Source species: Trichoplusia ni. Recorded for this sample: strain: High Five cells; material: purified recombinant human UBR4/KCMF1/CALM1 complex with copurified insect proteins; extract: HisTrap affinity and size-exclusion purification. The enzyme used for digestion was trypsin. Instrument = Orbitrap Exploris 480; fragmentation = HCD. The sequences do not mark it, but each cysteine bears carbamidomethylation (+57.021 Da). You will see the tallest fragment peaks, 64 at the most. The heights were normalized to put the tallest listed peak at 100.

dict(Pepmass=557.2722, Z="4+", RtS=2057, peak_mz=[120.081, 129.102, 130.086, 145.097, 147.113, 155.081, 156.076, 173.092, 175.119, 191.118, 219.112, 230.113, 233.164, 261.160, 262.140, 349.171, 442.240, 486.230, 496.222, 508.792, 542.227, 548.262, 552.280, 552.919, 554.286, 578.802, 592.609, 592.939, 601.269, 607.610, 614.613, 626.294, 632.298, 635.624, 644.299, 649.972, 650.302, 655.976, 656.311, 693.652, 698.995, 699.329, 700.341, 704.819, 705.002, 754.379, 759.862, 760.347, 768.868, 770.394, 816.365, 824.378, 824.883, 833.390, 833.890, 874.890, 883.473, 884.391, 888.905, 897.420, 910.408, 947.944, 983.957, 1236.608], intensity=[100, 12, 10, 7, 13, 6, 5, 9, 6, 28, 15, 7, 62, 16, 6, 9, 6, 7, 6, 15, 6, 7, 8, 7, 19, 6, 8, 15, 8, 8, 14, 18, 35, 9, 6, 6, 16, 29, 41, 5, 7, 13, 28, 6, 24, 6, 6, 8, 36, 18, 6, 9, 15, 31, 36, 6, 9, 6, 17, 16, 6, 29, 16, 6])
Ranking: {"IFATQEHYESHIQRHSDK": "firm"}
Mods: none | Theoretical neutral mass: 2225.0614 Da | Bond coverage: 15 of 17 | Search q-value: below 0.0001 | Protein: Zinc finger protein 268-like isoform X2 (LOC113505527, A0A7E5WV93) | Protein positions: 634-651 | Observed mass: 2225.060 Da
Ions assigned: 147.113 y1 | 262.140 y2 | 349.171 y3 | 486.230 y4 | 770.394 y6 | 883.473 y7 | 442.240 y7^2+ | 554.286 y9^2+ | 1236.608 y10 | 700.341 y11^2+ | 768.868 y12^2+ | 833.390 y13^2+ | 897.420 y14^2+ | 947.944 y15^2+ | 632.298 y15^3+ | 655.976 y16^3+ | 705.002 y17^3+ | 261.160 b2 | 129.102 y1-H2O | 130.086 y1-NH3 | 759.862 y12-H2O^2+ | 824.378 y13-H2O^2+ | 824.883 y13-NH3^2+ | 888.905 y14-NH3^2+ | 233.164 a2 | 145.097 internal-AT-CO | 155.081 internal-AT-H2O | 173.092 internal-AT | 191.118 internal-FA-CO | 219.112 internal-FA | 230.113 internal-TQ | 120.081 imm(F) | 656.311 y16^3+ isotope | 833.890 y13^2+ isotope